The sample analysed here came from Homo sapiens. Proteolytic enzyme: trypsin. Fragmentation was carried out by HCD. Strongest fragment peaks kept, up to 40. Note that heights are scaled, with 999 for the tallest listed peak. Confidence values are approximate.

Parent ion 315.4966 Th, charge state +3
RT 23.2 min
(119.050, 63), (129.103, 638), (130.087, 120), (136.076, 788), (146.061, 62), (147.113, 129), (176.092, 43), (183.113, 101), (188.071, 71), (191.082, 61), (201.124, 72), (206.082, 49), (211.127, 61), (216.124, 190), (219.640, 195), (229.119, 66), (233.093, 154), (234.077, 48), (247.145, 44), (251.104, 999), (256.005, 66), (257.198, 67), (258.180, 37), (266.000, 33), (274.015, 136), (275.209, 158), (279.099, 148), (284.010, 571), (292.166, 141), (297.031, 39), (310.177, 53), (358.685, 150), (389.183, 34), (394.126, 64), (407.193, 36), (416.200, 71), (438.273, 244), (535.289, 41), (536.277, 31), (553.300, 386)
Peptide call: LDYDYKK (prob. 99%)
Formula: C44H65N9O14; Precursor mass error: +3.0 ppm; Cleavages seen: 6 of 6; Protein match: Endophilin-A3 (SH3GL3, Q99963); Protein positions: 166-172; Organism: Homo sapiens; Neutral mass: 943.468 Da; Stretches of unproven order: none
Peak identities:
(119.050, 63) "none", (129.103, 638) "y1-H2O", (130.087, 120) "y1-NH3", (136.076, 788) "Imm-Y", (146.061, 62) "none", (147.113, 129) "y1", (176.092, 43) "none", (183.113, 101) "none", (188.071, 71) "none", (191.082, 61) "none", (201.124, 72) "a2", (206.082, 49) "none", (211.127, 61) "y3-NH3++", (216.124, 190) "none", (219.640, 195) "y3++", (229.119, 66) "b2", (233.093, 154) "none", (234.077, 48) "none", (247.145, 44) "none", (251.104, 999) "DY-CO internal", (256.005, 66) "none", (257.198, 67) "y2-H2O", (258.180, 37) "y2-NH3", (266.000, 33) "none", (274.015, 136) "none", (275.209, 158) "y2", (279.099, 148) "DY internal", (284.010, 571) "none", (292.166, 141) "YK internal", (297.031, 39) "none", (310.177, 53) "none", (358.685, 150) "y5++", (389.183, 34) "none", (394.126, 64) "DYD internal", (407.193, 36) "y6-H2O++", (416.200, 71) "y6++", (438.273, 244) "y3", (535.289, 41) "y4-H2O", (536.277, 31) "y4-NH3", (553.300, 386) "y4"